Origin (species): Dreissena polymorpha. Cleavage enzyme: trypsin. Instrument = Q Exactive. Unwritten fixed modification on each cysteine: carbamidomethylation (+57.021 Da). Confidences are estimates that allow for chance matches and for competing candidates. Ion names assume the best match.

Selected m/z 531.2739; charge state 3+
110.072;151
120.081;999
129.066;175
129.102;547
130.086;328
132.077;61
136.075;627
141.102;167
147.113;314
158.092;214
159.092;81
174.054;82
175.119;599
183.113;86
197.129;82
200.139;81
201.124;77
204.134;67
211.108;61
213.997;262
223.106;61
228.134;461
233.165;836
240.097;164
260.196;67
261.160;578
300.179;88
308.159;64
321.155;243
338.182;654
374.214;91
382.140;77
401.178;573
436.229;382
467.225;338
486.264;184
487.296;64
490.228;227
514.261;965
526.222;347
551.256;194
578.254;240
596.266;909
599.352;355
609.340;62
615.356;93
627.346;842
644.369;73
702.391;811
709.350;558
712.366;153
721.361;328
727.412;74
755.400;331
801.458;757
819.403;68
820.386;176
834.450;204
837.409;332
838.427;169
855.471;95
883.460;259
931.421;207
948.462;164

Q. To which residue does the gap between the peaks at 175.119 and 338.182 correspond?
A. Gap 163.063: tyrosine (Y), residue mass 163.063.

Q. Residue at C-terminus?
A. The residue is arginine (R).

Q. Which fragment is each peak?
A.
175.119 → y1 +R
338.182 → y2 +Y
467.225 → y3 +E
596.266 → y4 +E
709.350 → y5 +I
837.409 → y6 +Q
436.229 → y10(3+)
401.178 → b3 +ERD
514.261 → b4 +L
627.346 → b5 +I
755.400 → b6 +Q
883.460 → b7 +Q
158.092 → y1-17
321.155 → y2-17
578.254 → y4-18
819.403 → y6-18
820.386 → y6-17
609.340 → b5-18
486.264 → a4
599.352 → a5
727.412 → a6
855.471 → a7
136.075 → Imm-Y

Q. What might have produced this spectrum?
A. ERDLIQQIEEYR (0.99)